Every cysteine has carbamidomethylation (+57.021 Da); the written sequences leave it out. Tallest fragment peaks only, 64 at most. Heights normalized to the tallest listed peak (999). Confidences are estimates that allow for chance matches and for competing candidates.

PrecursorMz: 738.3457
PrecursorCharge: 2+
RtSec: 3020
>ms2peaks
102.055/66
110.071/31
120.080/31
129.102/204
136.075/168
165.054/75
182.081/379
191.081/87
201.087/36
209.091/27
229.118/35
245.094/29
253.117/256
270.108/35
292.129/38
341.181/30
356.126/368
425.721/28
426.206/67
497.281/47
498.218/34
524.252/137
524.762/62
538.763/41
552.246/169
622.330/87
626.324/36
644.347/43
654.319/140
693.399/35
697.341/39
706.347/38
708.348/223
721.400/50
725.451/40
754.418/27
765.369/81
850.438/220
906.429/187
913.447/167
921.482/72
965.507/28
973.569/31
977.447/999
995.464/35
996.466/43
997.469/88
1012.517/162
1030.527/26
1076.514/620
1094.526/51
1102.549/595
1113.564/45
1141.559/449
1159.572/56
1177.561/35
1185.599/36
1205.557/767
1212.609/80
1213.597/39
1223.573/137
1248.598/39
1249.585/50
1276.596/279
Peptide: EPM[Oxidation]PVRGPDVEAY, probability 0.99
PTMs: oxidation on M3; Formula: C64H98N16O22S; Precursor error: +0.4 ppm; Backbone bonds with an ion: 7 of 12; Source protein: Transmembrane protein 9B (TMEM9B, Q9NQ34); Observed mass: 1474.677 Da
Annotated peaks: 102.06 a1 | 136.08 imm(Y) | 182.08 y1 | 201.09 int EA | 209.09 b2-H2O | 229.12 int VE | 245.09 int PM[Oxidation] | 253.12 y2 | 270.11 int GPD | 356.13 b3-H2O | 426.21 int RGPD | 538.76 b10-H2O²⁺ | 552.25 b5-H2O | 622.33 int PVRGPD | 706.35 parent-CH4SO²⁺ | 708.35 b6-H2O | 765.37 b7-H2O | 906.43 y8 | 977.45 b9-H2O | 995.46 b9 | 996.47 b9 M+1 | 1030.53 b10-CH4SO | 1076.51 b10-H2O | 1094.53 b10 | 1102.55 y10 | 1159.57 b11-CH4SO | 1205.56 b11-H2O | 1223.57 b11 | 1249.59 y11 | 1276.60 b12-H2O

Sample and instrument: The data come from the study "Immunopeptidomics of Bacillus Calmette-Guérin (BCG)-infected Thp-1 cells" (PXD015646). Sample details: organism: Homo sapiens infected with Mycobacterium bovis BCG; strain: THP-1; material: macrophage-like cells (PMA-differentiated); treatment: infection with BCG-GFP; extract: HLA class I-bound peptides (W6/32 immunoprecipitation); fraction: pooled even HPLC fractions. No enzymatic digestion preceded the measurement of these peptides. Source instrument: Orbitrap Fusion Lumos.